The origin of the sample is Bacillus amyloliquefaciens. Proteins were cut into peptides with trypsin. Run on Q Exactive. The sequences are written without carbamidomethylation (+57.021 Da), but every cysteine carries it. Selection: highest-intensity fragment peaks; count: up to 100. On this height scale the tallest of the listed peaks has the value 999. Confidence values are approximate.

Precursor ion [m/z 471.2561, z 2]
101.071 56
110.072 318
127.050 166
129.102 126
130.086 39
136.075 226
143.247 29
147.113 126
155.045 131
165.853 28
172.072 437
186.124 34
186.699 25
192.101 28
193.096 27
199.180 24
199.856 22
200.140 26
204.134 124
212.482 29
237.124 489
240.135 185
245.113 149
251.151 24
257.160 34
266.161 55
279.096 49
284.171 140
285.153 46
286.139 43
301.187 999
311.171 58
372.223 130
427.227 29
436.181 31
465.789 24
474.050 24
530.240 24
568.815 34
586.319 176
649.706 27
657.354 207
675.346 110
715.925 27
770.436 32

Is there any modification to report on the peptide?
No modifications to list.

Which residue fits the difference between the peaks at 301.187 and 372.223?
The observed gap, 71.036, agrees with the residue mass of alanine (A), 71.037.

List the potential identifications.
GNLADVAPGK (almost certain)

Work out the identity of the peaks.
y(1)-H2O (129.102), y(1)-NH3 (130.086), y(1) (147.113), b(2)-NH3 (155.045), b(2) (172.072), y(2)-H2O (186.124), y(2) (204.134), a(3) (257.160), b(3) (285.153), int(ADV) (286.139), y(3) (301.187), y(4) (372.223), y(6) (586.319), y(7) (657.354), y(8) (770.436)

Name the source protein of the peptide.
Ribonuclease (P00648), residues 87 to 96; the same sequence is also encoded elsewhere (other genes: 2).

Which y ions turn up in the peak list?
y1, y2, y3, y4, y6, y7 and y8.